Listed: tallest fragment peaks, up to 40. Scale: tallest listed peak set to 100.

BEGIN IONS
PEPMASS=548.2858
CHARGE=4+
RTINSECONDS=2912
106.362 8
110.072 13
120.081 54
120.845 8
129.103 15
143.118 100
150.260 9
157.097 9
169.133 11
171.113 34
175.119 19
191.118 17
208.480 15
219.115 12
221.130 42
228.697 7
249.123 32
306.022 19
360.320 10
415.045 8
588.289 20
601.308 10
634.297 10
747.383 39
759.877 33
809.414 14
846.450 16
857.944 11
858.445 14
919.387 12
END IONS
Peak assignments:
- 175.119: y1 +R
- 588.289: y4 +FEH
- 919.387: y7 +DTD
- 759.877: y12^2
- 809.414: y13^2 +V
- 857.944: y14^2 +P
- 601.308: y15^3 +S
- 171.113: b2 +AV
- 143.118: a2
- 191.118: int. AF-CO
- 219.115: int. AF
- 110.072: immonium H
- 120.081: immonium F
- 858.445: y14^2+i
Proposed sequence: AVAFSPVTELKKDTDFEHR
Probability correct: 0.90
Elemental formula: C98H152N26O31
Monoisotopic mass: 2189.1117 Da
Share of listed intensity explained: 58%
Bond coverage: 8 of 18
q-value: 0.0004
Taxon: Homo sapiens
Precursor neutral mass: 2189.114 Da
Stretches of unproven order: A1-V2, A3-F4, T8-K12, D13-D15, F16-H18

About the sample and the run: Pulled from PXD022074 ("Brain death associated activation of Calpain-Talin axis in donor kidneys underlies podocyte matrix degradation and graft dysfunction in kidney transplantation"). organism=Homo sapiens. Experimental condition: run type: fraction series; material: kidney cortex biopsy, pooled; fraction: gel slice 09. The peptides result from digestion with trypsin. Instrument of acquisition: Q Exactive HF.